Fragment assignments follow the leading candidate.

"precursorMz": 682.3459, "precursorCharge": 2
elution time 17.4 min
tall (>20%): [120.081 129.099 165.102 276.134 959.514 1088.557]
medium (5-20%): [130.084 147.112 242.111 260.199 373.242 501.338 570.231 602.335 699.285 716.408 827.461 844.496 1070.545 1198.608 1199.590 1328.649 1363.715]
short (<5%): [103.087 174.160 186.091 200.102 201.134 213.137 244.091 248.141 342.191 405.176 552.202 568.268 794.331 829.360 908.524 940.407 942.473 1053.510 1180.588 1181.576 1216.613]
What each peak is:
mz,ion
147.112,y1 +K
260.199,y2 +L
501.338,y4 +QL
844.496,y7 +QNT
959.514,y8 +D
1088.557,y9 +E
1216.613,y10 +Q
276.134,b2 +FQ
405.176,b3 +E
130.084,y1-NH3
827.461,y7-NH3
1070.545,y9-H2O
1198.608,y10-H2O
248.141,a2
244.091,internal-DQ
120.081,immonium F
Peptide call: FQEDQNTQLLK
Conf.: almost certain, 99%
Chemical formula: C59H94N16O21; Monoisotopic mass: 1362.6779 Da; Precursor error: -0.5 ppm; Intensity explained: 61%; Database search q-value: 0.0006; Measured neutral mass: 1362.677 Da; Residues whose order the peaks leave open: Q5-T7, Q8-L9

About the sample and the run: Cleaved with trypsin.